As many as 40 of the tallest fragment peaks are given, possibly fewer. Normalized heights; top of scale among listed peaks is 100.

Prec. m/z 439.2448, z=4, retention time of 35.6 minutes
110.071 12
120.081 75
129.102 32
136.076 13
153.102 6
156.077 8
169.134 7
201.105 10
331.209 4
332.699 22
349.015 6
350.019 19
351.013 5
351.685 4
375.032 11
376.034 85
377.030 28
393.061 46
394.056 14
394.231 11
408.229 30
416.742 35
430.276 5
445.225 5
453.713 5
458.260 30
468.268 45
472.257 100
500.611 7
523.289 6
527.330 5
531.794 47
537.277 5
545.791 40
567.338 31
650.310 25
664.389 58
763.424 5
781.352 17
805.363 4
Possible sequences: {"SRSSRAGLQFPVGRVH": "99%"}
Chemical formula: C75H124N28O21
Monoisotopic mass: 1752.9496 Da
Precursor mass error: +0.3 ppm
Intensity explained: 48%
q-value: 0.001
Neutral mass: 1752.950 Da
Order not shown by the fragments: S1-G7, G13-R14
Interpreted peaks: 110.071 H immonium, 120.081 F immonium, 156.077 y1, 332.699 y6^2, 351.685 b7^2, 408.229 b8^2, 468.268 y4, 472.257 b9^2, 500.611 b14^3, 537.277 b10-NH3^2, 545.791 b10^2, 567.338 y5, 664.389 y6

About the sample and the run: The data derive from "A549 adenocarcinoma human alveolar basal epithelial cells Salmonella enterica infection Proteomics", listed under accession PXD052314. Species in the dataset: Escherichia coli and Homo sapiens. Enzyme: none (no digestion step). Run on Orbitrap Exploris 480, fragmented with HCD.